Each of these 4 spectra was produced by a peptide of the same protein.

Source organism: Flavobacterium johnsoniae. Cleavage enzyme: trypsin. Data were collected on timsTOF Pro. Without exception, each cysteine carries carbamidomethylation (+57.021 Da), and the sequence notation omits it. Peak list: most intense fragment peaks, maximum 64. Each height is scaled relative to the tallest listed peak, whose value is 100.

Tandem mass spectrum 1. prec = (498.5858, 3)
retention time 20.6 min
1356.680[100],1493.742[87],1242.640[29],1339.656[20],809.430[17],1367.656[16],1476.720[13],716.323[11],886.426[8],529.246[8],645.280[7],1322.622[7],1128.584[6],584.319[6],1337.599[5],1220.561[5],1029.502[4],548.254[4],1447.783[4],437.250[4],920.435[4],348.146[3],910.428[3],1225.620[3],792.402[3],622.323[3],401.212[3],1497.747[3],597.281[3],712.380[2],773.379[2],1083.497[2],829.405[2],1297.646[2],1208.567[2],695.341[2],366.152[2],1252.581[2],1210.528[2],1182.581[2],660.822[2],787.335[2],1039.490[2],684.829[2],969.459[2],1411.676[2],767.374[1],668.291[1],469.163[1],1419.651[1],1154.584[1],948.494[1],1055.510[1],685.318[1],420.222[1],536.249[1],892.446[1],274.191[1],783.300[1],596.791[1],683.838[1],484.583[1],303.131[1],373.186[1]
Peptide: HNNYRPQFYVR
Confidence in the match: 0.99
Annotation: y2 at 274.191, b3-H2O at 348.146, b3 at 366.152, int. PQF at 373.186, y3-NH3 at 420.222, y3 at 437.250, b8²⁺ at 529.246, int. PQFY at 536.249, int. NNYR at 548.254, y4 at 584.319, b5-NH3 at 668.291, b5 at 685.318, y5 at 712.380, y6-NH3 at 792.402, y6 at 809.430, b7 at 910.428, b8-H2O at 1039.490, y8 at 1128.584, b9 at 1220.561, y9-NH3 at 1225.620, y9 at 1242.640, y10-NH3 at 1339.656, y10 at 1356.680, p at 1493.742

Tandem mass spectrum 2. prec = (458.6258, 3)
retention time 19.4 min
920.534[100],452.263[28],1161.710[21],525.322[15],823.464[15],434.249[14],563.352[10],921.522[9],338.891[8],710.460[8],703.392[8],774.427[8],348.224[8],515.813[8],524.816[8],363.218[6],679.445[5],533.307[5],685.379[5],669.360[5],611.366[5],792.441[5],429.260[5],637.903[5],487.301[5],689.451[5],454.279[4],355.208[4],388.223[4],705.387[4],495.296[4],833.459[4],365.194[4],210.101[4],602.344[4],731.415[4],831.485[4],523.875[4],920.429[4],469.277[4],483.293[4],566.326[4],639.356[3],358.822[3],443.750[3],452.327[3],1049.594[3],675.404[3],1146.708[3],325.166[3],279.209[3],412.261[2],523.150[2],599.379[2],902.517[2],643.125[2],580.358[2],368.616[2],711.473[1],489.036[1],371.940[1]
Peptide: VIIKPGSVKPHAK
Confidence in the match: 0.99
Annotation: b7²⁺ at 348.224, y3 at 355.208, y4-H2O at 434.249, y4 at 452.263, int. PGSVK at 469.277, y10-H2O²⁺ at 515.813, y10²⁺ at 524.816, int. PGSVKP at 566.326, y5 at 580.358, y12²⁺ at 637.903, y8 at 823.464, y9-H2O at 902.517, y9 at 920.534, y11 at 1161.710

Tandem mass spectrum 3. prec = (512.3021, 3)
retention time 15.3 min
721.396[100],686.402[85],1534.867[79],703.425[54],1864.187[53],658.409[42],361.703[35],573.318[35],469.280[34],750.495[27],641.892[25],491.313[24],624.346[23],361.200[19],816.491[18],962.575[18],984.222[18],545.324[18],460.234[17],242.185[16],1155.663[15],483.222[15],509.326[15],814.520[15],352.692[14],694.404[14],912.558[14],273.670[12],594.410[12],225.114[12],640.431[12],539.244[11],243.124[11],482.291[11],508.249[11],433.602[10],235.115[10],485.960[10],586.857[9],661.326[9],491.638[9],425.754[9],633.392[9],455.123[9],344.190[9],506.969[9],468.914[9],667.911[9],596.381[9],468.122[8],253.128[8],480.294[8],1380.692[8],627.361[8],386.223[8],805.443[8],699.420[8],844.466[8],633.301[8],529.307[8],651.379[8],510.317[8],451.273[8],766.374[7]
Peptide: RGM[Oxidation]VIIKPGSVKPH
Confidence in the match: 0.99
Annotation: y2 at 253.128, y7-NH3²⁺ at 352.692, y7²⁺ at 361.200, b4 at 460.234, int. PGSVK at 469.280, y4 at 480.294, a5 at 545.324, b5 at 573.318, y6 at 624.346, b12²⁺ at 641.892, a6 at 658.409, b6 at 686.402, y7 at 721.396, b7-CH4SO at 750.495, y9 at 962.575

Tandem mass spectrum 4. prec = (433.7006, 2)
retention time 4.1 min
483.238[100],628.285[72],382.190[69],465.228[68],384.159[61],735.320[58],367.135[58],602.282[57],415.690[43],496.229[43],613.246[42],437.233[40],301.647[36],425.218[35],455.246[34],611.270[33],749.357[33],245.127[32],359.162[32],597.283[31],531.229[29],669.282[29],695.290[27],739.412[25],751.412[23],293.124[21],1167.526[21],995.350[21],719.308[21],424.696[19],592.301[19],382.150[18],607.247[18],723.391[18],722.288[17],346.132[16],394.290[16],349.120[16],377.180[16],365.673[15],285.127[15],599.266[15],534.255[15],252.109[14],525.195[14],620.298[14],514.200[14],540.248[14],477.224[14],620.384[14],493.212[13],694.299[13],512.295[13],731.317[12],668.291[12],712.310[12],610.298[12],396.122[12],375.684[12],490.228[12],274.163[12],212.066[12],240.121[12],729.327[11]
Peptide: HTPFHNN
Confidence in the match: 0.98
Annotation: b5-H2O²⁺ at 301.647, b6-NH3²⁺ at 359.162, y3-NH3 at 367.135, int. PFH at 382.190, y3 at 384.159, p-H2O²⁺ at 424.696, b4-H2O at 465.228, b4 at 483.238, int. PFHN at 496.229, y4-NH3 at 514.200, y4 at 531.229, a5 at 592.301, b5-H2O at 602.282, b5 at 620.298, y5 at 628.285, y6-NH3 at 712.310, y6 at 729.327

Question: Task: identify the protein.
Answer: Elongation factor Tu (tuf, A5FIJ9).

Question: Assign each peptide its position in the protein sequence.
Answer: RGMVIIKPGSVKPH (290-303), VIIKPGSVKPHAK (293-305), HTPFHNN (321-327), HNNYRPQFYVR (325-335).

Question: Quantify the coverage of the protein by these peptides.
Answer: Coverage by residue: 31 of 395 (8%).